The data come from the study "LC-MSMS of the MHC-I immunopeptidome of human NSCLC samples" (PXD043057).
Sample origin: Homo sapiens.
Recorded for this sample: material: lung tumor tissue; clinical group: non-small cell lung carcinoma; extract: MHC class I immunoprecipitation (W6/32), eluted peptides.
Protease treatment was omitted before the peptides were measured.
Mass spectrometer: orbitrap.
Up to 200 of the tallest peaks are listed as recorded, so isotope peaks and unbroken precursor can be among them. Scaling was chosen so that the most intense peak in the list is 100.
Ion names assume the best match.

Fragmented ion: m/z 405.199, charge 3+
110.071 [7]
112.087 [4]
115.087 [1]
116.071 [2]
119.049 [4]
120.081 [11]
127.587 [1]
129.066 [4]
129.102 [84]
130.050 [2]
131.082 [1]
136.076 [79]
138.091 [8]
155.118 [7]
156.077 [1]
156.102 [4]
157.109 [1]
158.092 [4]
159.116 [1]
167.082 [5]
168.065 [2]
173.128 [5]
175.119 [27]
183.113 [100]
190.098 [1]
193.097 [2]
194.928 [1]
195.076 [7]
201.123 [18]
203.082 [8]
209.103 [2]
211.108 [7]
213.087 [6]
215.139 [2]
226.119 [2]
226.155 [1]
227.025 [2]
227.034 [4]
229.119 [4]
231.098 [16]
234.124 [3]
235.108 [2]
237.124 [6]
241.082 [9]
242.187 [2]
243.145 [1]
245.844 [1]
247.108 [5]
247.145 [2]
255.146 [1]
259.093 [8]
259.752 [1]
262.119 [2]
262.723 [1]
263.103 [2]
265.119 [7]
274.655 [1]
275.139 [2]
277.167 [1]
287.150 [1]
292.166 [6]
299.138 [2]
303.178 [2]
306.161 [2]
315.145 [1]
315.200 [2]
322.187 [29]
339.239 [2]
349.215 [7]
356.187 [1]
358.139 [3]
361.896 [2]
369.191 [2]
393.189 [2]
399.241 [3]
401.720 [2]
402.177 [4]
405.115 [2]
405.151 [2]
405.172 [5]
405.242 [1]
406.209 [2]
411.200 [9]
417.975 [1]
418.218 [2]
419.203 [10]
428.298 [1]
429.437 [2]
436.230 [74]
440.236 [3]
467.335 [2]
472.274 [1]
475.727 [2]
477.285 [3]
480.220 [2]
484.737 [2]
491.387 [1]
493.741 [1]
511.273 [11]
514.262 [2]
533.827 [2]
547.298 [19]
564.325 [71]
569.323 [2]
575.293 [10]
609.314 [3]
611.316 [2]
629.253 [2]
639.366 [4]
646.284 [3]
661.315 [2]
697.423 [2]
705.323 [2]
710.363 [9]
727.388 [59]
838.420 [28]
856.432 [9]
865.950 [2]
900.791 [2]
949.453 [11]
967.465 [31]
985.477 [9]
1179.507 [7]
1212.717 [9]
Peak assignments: 175.119 y1 +R; 322.187 y2 +F; 436.230 y3 +N; 564.325 y4 +K; 727.388 y5 +Y; 856.432 y6 +E; 985.477 y7 +E; 229.119 b2 +EV; 157.109 y1-H2O; 158.092 y1-NH3; 418.218 y3-H2O; 419.203 y3-NH3; 547.298 y4-NH3; 710.363 y5-NH3; 838.420 y6-H2O; 967.465 y7-H2O; 211.108 b2-H2O; 201.123 a2; 231.098 int(EE-CO); 234.124 int(NF-CO); 241.082 int(EE-H2O); 243.145 int(KN); 259.093 int(EE); 262.119 int(NF); 292.166 int(YK); 406.209 int(YKN); 112.087 immonium R-NH3; 120.081 immonium F; 136.076 immonium Y
Proposed peptide: EVEEYKNFR (near certain)
Mods: none | Elemental formula: C54H80N14O18 | Monoisotopic mass: 1212.5775 Da | Cleavages seen: 7 of 8 | Measured neutral mass: 1212.575 Da